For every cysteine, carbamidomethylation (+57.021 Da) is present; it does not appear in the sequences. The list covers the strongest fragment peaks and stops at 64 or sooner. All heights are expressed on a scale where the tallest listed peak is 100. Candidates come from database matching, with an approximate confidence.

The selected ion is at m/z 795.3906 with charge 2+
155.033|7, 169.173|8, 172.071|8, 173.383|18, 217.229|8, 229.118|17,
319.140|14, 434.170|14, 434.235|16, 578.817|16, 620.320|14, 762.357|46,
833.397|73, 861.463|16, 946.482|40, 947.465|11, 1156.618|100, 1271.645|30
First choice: NGFDPIIAGCEALGR
Confidence: highly likely, 90%
Precursor error: -0.1 ppm | Share of listed intensity explained: 75% | Bond coverage: 6 of 14 | Organism: Ferrimicrobium acidiphilum | Order not shown by the fragments: N1-G2, P5-I6, G9-R15
Peak labels: y7 (762.357), y8 (833.397), y9 (946.482), y11 (1156.618), y11(2+) (578.817), y12 (1271.645), b2 (172.071), b3 (319.140), b4 (434.170)

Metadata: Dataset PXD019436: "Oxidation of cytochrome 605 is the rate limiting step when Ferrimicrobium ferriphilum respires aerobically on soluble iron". The sample derives from Ferrimicrobium acidiphilum DSM 19497. Sample details: strain: DSM 19497; material: cells. The protease here was trypsin. Instrument used: Orbitrap Fusion. Fragmentation used: HCD.